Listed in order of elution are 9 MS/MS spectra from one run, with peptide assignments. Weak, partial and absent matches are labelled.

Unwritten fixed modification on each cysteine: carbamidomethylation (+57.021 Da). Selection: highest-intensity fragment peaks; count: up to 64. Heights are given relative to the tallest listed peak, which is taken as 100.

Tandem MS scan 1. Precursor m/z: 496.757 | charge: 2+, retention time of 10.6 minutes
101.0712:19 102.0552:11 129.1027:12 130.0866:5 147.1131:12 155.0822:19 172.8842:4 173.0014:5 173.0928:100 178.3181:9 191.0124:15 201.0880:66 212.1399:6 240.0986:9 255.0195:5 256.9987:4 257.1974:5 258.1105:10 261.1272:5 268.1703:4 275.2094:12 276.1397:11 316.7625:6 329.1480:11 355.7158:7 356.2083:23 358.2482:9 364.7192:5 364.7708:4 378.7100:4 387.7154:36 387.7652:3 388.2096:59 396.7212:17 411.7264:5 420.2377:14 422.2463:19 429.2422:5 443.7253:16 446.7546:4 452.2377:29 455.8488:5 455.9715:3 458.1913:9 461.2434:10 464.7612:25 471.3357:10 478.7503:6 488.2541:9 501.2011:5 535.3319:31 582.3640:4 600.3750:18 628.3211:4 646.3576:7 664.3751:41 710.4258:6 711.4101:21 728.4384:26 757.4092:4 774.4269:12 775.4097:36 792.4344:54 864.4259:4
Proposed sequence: AEQEIM[Oxidation]KK
Match probability: 99%
Other candidates: none in contention
PTMs: oxidation on M6 | Calculated monoisotopic mass: 991.5008 Da | Bond coverage: 7 of 7 | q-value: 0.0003 | Protein's organism: Homo sapiens | Precursor neutral mass: 991.499 Da
Peak identities:
101.0712 → Q immonium
102.0552 → E immonium
129.1027 → y1-H2O+
130.0866 → y1-NH3+
147.1131 → y1+
173.0928 → a2+
201.0880 → b2+
240.0986 → internal EQ-H2O
257.1974 → y2-H2O+
258.1105 → internal EQ
261.1272 → internal IM[Oxidation]
268.1703 → y4++
275.2094 → y2+
276.1397 → internal M[Oxidation]K
329.1480 → b3+
358.2482 → y3-CH4SO+
364.7192 → y6-CH4SO++
387.7154 → y6-H2O++
388.2096 → y6-NH3++
396.7212 → y6++
422.2463 → y3+
429.2422 → y7-CH4SO++
452.2377 → y7-H2O++
458.1913 → b4+
461.2434 → y7++
464.7612 → prec-CH4SO++
471.3357 → y4-CH4SO+
535.3319 → y4+
600.3750 → y5-CH4SO+
646.3576 → y5-H2O+
664.3751 → y5+
728.4384 → y6-CH4SO+
774.4269 → y6-H2O+
775.4097 → y6-NH3+
792.4344 → y6+

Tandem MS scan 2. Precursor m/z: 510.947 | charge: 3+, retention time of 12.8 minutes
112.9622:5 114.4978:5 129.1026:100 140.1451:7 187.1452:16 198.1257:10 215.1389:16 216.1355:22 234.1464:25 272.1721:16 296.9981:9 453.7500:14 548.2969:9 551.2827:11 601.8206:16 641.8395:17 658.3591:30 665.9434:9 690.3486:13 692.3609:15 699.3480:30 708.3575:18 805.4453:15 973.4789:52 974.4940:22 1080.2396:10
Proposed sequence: SKITKPNVYHESK
Match probability: 90%
Other candidates: none in contention
PTMs: none | Calculated monoisotopic mass: 1529.8202 Da | Bond coverage: 4 of 12 | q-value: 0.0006 | Protein's organism: Homo sapiens | Precursor neutral mass: 1529.819 Da
Peak identities:
129.1026 → y1-H2O+
198.1257 → b2-H2O+
216.1355 → b2+
234.1464 → y2+
601.8206 → y10++
658.3591 → y11++
973.4789 → y8+

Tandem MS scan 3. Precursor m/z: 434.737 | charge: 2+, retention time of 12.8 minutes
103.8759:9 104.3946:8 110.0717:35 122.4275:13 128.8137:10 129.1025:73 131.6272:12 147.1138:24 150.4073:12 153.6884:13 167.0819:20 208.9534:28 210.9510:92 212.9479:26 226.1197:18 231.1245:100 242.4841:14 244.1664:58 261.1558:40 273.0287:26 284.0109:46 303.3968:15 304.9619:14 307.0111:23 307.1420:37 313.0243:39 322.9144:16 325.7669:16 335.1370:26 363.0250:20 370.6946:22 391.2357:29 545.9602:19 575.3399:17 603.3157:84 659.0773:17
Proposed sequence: KHPDFPK
Match probability: 98%
Other candidates: none in contention
PTMs: none | Calculated monoisotopic mass: 867.4603 Da | Bond coverage: 5 of 6 | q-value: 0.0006 | Protein's organism: Homo sapiens | Precursor neutral mass: 867.459 Da
Peak identities:
110.0717 → H immonium
129.1025 → y1-H2O+
147.1138 → y1+
244.1664 → y2+
370.6946 → y6++
391.2357 → y3+
603.3157 → y5+

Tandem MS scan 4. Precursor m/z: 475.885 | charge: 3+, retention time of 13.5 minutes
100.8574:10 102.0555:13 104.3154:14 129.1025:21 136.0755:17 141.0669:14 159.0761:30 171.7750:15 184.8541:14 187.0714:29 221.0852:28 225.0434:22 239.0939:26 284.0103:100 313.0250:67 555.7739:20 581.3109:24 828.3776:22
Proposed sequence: GEEPGKSCGYSVR
Match probability: 90%
Other candidates: none in contention
PTMs: only the fixed ones | Calculated monoisotopic mass: 1424.6354 Da | Bond coverage: 4 of 12 | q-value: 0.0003 | Protein's organism: Homo sapiens | Precursor neutral mass: 1424.633 Da
Peak identities:
102.0555 → E immonium
136.0755 → Y immonium
159.0761 → a2+
187.0714 → b2+
555.7739 → y10++
581.3109 → y5+
828.3776 → y7+

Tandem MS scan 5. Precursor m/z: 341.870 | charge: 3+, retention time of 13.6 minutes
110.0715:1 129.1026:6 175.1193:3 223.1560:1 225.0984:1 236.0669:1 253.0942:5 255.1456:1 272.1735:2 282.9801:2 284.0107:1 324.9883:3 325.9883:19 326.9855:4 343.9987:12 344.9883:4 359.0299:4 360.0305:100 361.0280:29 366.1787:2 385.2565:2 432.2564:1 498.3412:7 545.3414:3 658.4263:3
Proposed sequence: LDHIIKER
Match probability: 90%
Other candidates: none in contention
PTMs: none | Calculated monoisotopic mass: 1022.5873 Da | Bond coverage: 4 of 7 | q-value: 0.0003 | Protein's organism: Homo sapiens | Precursor neutral mass: 1022.588 Da
Peak identities:
110.0715 → H immonium
175.1193 → y1+
366.1787 → b3+
432.2564 → y3+
545.3414 → y4+
658.4263 → y5+

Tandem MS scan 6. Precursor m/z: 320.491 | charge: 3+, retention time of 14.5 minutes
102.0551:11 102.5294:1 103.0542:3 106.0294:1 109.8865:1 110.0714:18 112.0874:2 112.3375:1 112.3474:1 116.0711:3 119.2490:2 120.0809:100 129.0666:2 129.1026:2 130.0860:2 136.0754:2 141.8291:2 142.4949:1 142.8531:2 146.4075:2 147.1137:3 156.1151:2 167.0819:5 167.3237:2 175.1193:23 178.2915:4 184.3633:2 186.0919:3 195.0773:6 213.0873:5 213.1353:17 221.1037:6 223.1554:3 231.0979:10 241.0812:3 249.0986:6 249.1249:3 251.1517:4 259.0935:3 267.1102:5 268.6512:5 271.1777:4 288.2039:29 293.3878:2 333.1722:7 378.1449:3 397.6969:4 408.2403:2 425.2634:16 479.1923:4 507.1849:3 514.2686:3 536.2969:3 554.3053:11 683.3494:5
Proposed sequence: EFEEHLR
Match probability: 55%
Other candidates: EFEELHR (20%); something unlisted (25%)
The peaks leave doubt about the order of one residue pair.
Precursor neutral mass: 958.451 Da
Peak identities (best match):
102.0551 → a1+
110.0714 → H immonium
112.0874 → R-NH3 immonium
120.0809 → F immonium
175.1193 → y1+
213.1353 → y3++
223.1554 → internal HL-CO
231.0979 → internal EE-CO
241.0812 → internal EE-H2O
249.0986 → internal EH-H2O
249.1249 → a2+
251.1517 → internal HL
259.0935 → internal EE
267.1102 → internal EH
268.6512 → y4-H2O++
271.1777 → y2-NH3+
288.2039 → y2+
333.1722 → y5-H2O++
408.2403 → y3-NH3+
425.2634 → y3+
536.2969 → y4-H2O+
554.3053 → y4+
683.3494 → y5+

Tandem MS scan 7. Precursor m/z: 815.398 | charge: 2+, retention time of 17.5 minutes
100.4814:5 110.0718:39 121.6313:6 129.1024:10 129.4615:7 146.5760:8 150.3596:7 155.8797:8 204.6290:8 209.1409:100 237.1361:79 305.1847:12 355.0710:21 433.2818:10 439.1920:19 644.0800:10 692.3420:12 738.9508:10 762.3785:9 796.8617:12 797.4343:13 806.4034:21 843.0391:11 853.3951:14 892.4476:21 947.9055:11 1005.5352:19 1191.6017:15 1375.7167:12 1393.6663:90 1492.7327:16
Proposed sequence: HVSDWLDETNKGTK
Match probability: 99%
Other candidates: none in contention
PTMs: none | Calculated monoisotopic mass: 1628.7794 Da | Bond coverage: 8 of 13 | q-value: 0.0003 | Protein's organism: Homo sapiens | Precursor neutral mass: 1628.781 Da
Peak identities:
110.0718 → H immonium
129.1024 → y1-H2O+
209.1409 → a2+
237.1361 → b2+
305.1847 → y3+
433.2818 → y4+
439.1920 → b4+
806.4034 → prec-H2O++
853.3951 → b7+
892.4476 → y8+
1005.5352 → y9+
1191.6017 → y10+
1393.6663 → y12+
1492.7327 → y13+

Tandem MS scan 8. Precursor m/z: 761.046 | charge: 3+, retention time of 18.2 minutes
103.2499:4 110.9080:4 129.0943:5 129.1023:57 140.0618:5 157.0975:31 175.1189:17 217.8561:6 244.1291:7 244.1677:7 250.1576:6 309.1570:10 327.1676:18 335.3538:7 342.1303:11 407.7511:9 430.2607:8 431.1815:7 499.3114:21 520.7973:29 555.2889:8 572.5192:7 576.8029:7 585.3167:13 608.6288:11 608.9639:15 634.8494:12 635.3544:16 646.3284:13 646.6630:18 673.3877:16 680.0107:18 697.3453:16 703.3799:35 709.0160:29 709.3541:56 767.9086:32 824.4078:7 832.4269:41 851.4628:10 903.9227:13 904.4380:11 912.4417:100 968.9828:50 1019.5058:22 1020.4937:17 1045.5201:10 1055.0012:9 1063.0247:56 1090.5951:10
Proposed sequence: GVSTLCEEHVEPETTLPARR
Match probability: 99%
Other candidates: none in contention
PTMs: only the fixed ones | Calculated monoisotopic mass: 2280.1168 Da | Bond coverage: 13 of 19 | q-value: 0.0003 | Protein's organism: Homo sapiens | Precursor neutral mass: 2280.116 Da
Peak identities:
129.1023 → a2+
157.0975 → b2+
175.1189 → y1+
244.1291 → b3+
250.1576 → y4++
327.1676 → b4-H2O+
407.7511 → y7++
499.3114 → y4+
520.7973 → y9++
576.8029 → y10-NH3++
585.3167 → y10++
634.8494 → y11++
635.3544 → y11++ isotope
680.0107 → y17+++
703.3799 → y12++
709.0160 → y18+++
709.3541 → y18+++ isotope
767.9086 → y13++
832.4269 → y14++
903.9227 → y15-NH3++
912.4417 → y15++
968.9828 → y16++
1019.5058 → y17++
1063.0247 → y18++

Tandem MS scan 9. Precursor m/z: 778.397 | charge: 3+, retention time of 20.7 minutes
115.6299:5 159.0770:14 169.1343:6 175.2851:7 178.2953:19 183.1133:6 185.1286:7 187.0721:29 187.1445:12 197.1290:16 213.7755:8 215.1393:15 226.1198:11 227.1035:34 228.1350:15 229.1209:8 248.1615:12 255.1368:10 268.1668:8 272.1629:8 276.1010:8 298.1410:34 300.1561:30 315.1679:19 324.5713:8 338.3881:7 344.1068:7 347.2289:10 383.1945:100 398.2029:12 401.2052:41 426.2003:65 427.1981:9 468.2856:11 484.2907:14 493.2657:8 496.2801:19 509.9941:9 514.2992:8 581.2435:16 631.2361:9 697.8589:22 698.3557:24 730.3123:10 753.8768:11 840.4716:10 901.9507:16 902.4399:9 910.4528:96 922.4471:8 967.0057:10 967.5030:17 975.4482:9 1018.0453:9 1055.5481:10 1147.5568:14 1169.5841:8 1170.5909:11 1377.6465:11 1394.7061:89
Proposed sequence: DALTLPEAQPQNSENGALHVTK
Match probability: 90%
Other candidates: none in contention
PTMs: none | Calculated monoisotopic mass: 2332.1659 Da | Bond coverage: 10 of 21 | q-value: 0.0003 | Protein's organism: Homo sapiens | Precursor neutral mass: 2332.169 Da
Peak identities:
159.0770 → a2+
185.1286 → internal AL
187.0721 → b2+
187.1445 → internal LT-CO
197.1290 → internal LT-H2O
215.1393 → internal LT
226.1198 → internal QP
227.1035 → internal PE
248.1615 → y2+
272.1629 → a3+
298.1410 → internal PEA
300.1561 → b3+
347.2289 → y3+
383.1945 → b4-H2O+
401.2052 → b4+
426.2003 → internal PEAQ
427.1981 → internal PQNS
484.2907 → y4+
496.2801 → b5-H2O+
697.8589 → y13++
698.3557 → y13++ isotope
901.9507 → y17-NH3++
910.4528 → y17++
922.4471 → b9-NH3+
967.0057 → y18++
967.5030 → y18++ isotope
1055.5481 → y10+
1147.5568 → b11-NH3+
1169.5841 → y11+
1170.5909 → y11+ isotope
1394.7061 → y13+

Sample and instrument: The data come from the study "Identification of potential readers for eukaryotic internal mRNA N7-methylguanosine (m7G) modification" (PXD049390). Taxonomy: Homo sapiens. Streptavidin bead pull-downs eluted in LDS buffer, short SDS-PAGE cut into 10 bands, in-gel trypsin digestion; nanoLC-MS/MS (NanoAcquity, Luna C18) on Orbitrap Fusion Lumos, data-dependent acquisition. Peptides were generated by digestion with trypsin. Mass spectrometer used: Orbitrap Fusion Lumos.